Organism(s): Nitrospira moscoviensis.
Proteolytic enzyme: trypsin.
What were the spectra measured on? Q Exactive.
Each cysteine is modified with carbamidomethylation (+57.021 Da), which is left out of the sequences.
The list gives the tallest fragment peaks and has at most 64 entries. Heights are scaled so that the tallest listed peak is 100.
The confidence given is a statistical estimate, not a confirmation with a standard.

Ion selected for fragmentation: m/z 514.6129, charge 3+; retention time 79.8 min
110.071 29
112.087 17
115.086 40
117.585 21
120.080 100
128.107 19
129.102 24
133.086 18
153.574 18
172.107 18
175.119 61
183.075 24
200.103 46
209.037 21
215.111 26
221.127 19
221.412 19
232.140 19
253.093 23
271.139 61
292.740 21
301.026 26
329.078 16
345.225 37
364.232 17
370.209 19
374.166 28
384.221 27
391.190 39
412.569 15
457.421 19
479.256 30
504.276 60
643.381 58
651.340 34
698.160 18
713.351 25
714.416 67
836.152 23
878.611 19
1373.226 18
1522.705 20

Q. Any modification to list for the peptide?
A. No modifications to list.

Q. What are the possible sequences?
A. LLHDPLTTFLSER
Estimated confidence: high, 99%

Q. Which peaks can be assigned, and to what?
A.
175.12  y1 +R
391.19  y3 +SE
504.28  y4 +L
651.34  y5 +F
364.23  b3 +LLH
479.26  b4 +D
374.17  y3-NH3
110.07  immonium H
112.09  immonium R-NH3
120.08  immonium F
Probably co-isolated: AQALPTMIAAQVIGR (3+), giving b2 200.10, y2 232.14, b3 271.14, b4 384.22, y6 643.38, y7 714.42